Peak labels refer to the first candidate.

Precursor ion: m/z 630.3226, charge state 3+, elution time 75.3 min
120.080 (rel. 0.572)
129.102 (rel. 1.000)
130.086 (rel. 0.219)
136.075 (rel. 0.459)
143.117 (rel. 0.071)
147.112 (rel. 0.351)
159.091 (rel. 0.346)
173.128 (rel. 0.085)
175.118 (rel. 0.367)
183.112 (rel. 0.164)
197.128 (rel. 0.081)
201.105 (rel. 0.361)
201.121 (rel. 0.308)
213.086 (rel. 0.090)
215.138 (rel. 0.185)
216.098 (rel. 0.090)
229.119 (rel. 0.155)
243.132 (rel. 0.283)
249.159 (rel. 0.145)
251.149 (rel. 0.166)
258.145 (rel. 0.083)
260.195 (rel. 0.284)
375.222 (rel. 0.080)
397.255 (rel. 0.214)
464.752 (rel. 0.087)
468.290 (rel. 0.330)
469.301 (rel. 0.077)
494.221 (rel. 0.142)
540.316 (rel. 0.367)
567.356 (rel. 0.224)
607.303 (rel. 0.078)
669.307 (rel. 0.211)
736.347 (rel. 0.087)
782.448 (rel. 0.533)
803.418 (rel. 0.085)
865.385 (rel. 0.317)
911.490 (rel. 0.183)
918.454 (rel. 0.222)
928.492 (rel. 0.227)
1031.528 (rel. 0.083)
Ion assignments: {"y1": 147.112, "y2": 260.195, "y3": 397.255, "y4": 468.290, "y5": 567.356, "y7": 782.448, "y8": 911.490, "b4": 494.221, "b5": 607.303, "b6": 736.347, "b7": 865.385, "y1-H2O": 129.102, "y1-NH3": 130.086, "imm. Y": 136.075}
What it could be: {"SDKYIEELESQVAHLK": "99%"}
Precursor error: -6.3 ppm; Matched intensity: 47%; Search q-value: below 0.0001; Source protein: ORC ubiquitin ligase 1 (Obi1, Q8K2Y0); Protein positions: 243-258

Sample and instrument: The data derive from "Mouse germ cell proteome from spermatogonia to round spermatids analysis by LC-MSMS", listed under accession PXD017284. Sample origin: Mus musculus. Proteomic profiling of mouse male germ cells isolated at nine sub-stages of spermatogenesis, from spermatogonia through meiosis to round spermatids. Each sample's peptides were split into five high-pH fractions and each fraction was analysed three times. The enzyme used for digestion was trypsin. The instrument in this experiment was Q Exactive HF; ions were fragmented by HCD.